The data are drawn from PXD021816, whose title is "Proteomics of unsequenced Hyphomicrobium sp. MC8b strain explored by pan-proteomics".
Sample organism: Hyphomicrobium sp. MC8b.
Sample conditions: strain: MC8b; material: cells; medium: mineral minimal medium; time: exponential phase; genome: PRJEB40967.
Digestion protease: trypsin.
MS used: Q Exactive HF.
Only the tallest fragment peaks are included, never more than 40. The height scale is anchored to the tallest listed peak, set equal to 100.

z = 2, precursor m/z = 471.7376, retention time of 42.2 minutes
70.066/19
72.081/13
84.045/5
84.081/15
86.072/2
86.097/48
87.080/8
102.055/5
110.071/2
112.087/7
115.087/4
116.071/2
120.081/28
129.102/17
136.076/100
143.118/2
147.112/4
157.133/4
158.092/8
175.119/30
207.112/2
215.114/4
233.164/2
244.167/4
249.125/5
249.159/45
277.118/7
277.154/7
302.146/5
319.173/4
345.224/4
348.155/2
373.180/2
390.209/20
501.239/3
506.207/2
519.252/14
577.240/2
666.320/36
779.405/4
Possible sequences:
1. YLFEASGR | 0.99
Molecular formula: C43H63N11O13
Bond coverage: 6 of 7
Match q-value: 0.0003
From protein: Threonine synthase (SAMN04488557_2877, A0A1I7NQL9)
Neutral mass: 941.461 Da
Identified fragments:
m/z 175.119: y1 +R
m/z 319.173: y3 +SG
m/z 390.209: y4 +A
m/z 519.252: y5 +E
m/z 666.320: y6 +F
m/z 779.405: y7 +L
m/z 277.154: b2 +YL
m/z 158.092: y1-17
m/z 215.114: y2-17
m/z 302.146: y3-17
m/z 373.180: y4-17
m/z 501.239: y5-18
m/z 249.159: a2
m/z 249.125: internal FE-28
m/z 277.118: internal FE
m/z 348.155: internal FEA
m/z 84.045: imm. E-18
m/z 86.097: imm. L/I
m/z 102.055: imm. E
m/z 112.087: imm. R-17
m/z 120.081: imm. F
m/z 136.076: imm. Y